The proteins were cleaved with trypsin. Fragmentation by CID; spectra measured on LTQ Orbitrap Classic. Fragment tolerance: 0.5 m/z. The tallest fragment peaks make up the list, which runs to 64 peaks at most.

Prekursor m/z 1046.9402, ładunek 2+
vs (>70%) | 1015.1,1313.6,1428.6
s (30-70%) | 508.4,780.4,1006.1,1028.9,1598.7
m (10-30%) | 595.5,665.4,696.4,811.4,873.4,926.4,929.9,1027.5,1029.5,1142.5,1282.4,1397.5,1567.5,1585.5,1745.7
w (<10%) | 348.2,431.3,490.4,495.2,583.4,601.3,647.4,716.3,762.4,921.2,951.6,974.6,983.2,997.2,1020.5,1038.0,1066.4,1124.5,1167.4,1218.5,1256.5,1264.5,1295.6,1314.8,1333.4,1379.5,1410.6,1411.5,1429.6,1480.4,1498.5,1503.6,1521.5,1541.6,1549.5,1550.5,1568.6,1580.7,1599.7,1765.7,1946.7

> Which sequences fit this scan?
M(ox)SLM(ox)GLDGNDTDDTSPTYK
Chance of being right: 0.98
Not ruled out: none

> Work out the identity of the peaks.
b3 348.2
b4 495.2
y4 508.4
y5 595.5
b6-H2O 647.4
b6 665.4
y6 696.4
b7-H2O 762.4
b7 780.4
y7 811.4
y16^2+ 873.4
y8 926.4
y17^2+ 929.9
b9 951.6
y9 1027.5
prec-H2O^2+ 1038.0
b10 1066.4
y10-H2O 1124.5
y10 1142.5
b11 1167.4
y11 1256.5
b12-H2O 1264.5
b12 1282.4
y12-H2O 1295.6
y12 1313.6
b13-H2O 1379.5
b13 1397.5
y13-H2O 1410.6
y13 1428.6
y13 iso1 1429.6
b14-H2O 1480.4
b14 1498.5
y14 1541.6
b15-H2O 1567.5
y15-H2O 1580.7
b15 1585.5
y15 1598.7
y15 iso1 1599.7
y16 1745.7
b17-H2O 1765.7
b18 1946.7

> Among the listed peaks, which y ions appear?
y4, y5, y6, y7, y8, y9, y10, y11, y12, y13, y14, y15, y16 and y17.

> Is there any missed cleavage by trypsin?
None present.

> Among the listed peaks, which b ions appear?
b3, b4, b6, b7, b9, b10, b11, b12, b13, b14, b15 and b18.

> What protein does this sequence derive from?
Molecular chaperone DnaK (yocK, A0A0P0F0A3), residues 35 to 53.